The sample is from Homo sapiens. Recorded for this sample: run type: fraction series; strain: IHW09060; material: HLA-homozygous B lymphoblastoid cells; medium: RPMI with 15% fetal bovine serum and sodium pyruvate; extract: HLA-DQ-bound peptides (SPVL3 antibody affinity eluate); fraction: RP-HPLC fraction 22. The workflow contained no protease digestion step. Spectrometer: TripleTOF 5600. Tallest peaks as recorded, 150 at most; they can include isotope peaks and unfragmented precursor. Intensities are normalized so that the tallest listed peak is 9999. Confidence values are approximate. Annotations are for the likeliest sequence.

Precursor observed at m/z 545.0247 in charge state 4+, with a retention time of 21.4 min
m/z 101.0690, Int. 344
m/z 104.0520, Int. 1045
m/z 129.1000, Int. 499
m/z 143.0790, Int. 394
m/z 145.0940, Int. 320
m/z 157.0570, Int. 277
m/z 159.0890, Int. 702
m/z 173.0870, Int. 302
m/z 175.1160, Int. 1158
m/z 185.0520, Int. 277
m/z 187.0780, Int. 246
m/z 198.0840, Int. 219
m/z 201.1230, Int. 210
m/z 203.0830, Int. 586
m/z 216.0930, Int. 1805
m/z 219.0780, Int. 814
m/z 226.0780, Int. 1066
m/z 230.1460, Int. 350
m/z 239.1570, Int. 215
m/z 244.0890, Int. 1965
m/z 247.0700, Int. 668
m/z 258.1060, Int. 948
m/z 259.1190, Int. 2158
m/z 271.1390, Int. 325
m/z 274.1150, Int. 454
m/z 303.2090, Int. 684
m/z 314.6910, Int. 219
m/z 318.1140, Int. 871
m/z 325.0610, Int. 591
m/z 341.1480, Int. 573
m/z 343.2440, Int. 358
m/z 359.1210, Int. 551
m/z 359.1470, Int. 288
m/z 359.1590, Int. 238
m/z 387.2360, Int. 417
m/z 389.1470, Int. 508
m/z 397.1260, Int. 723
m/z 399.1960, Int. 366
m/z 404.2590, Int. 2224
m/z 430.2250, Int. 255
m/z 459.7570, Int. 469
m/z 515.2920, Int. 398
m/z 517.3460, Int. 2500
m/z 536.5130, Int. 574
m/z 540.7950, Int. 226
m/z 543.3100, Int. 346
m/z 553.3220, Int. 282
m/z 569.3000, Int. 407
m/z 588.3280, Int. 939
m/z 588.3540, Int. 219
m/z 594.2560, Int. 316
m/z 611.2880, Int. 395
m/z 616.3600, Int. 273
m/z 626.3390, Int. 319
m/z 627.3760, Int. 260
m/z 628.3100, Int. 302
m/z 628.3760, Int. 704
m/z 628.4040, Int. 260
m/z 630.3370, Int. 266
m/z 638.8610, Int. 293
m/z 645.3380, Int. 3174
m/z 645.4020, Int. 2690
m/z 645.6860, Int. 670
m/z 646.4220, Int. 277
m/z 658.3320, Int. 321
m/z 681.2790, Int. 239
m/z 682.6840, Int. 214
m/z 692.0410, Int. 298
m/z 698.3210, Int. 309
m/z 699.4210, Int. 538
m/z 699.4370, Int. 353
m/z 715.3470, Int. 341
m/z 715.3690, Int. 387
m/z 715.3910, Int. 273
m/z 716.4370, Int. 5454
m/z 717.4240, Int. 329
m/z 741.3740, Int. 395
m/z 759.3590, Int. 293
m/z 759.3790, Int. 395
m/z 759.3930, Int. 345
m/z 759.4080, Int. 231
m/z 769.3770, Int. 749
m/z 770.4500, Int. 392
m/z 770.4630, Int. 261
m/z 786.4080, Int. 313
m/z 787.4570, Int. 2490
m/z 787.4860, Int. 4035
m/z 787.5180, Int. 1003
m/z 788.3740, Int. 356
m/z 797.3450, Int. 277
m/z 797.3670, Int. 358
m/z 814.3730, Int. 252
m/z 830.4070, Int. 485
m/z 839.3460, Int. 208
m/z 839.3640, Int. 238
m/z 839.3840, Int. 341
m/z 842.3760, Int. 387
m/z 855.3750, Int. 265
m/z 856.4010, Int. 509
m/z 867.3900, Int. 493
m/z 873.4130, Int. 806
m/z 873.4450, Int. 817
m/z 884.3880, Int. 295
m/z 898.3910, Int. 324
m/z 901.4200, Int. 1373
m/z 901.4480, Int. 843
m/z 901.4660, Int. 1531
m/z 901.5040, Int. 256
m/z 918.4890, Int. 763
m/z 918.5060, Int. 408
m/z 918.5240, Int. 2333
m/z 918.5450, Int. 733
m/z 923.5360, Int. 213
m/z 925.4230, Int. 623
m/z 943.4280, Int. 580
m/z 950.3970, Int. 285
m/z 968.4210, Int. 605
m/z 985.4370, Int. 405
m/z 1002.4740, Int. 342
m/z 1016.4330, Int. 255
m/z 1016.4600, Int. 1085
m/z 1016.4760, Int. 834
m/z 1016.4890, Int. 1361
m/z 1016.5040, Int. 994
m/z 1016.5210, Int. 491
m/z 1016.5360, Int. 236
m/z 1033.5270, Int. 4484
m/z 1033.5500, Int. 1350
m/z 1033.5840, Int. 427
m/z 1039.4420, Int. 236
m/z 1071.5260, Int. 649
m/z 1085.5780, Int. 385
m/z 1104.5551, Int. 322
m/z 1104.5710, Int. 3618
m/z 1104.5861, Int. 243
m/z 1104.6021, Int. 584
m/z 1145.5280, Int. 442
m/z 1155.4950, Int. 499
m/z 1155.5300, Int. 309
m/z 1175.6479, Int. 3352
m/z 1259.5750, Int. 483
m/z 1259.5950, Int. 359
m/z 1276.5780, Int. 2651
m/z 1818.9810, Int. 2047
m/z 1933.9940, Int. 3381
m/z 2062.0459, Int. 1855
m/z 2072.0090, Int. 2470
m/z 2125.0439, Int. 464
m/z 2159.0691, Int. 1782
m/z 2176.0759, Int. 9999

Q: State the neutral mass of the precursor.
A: Neutral mass = 4 × (m/z − 1.00728) = 2176.070 Da.

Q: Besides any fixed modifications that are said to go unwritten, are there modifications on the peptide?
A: No, none.

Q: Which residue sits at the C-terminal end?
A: The residue is arginine (R).

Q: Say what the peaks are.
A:
mz,ion
101.07,immonium Q
104.05,immonium M
143.08,int. AA
159.09,immonium W
175.12,y1
203.08,int. MA
216.09,a2
226.08,b2-H2O
230.15,int. TK
244.09,b2
258.11,int. AAD
271.14,int. AAQ
274.12,int. SW
303.21,y2
314.69,y5-NH3(2+)
318.11,int. ADM
359.12,b3
359.16,int. TAAD
387.24,y3-NH3
389.15,int. AADM
404.26,y3
430.23,int. RSW
459.76,y8(2+)
517.35,y4
543.31,int. LRSW
569.30,y15(3+)
588.33,y11(2+)
611.29,b5-NH3
627.38,y5-H2O
628.31,b5
628.38,y5-NH3
630.34,y12-NH3(2+)
638.86,y12(2+)
645.34,y17(3+)
645.40,y5
698.32,b6-NH3
699.42,y6-NH3
715.35,b6
716.44,y6
770.45,y7-NH3
787.49,y7
873.41,a7
884.39,b7-NH3
901.42,b7
901.47,y8-NH3
918.52,y8
985.44,b8-NH3
1002.47,b8
1016.52,y9-NH3
1033.55,y9
1104.57,y10
1175.65,y11
1259.58,b11
1259.60,y12-NH3
1818.98,y16
1933.99,y17

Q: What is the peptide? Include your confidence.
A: NEDLRSWTAADMAAQITKR (0.99)

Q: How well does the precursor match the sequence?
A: Since the calculated m/z is 545.0247, the error works out to +0.1 ppm.

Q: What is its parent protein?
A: HLA class I histocompatibility antigen, A alpha chain (HLA-A, P04439), residues 151 to 169; number of other genes with the same peptide: 1.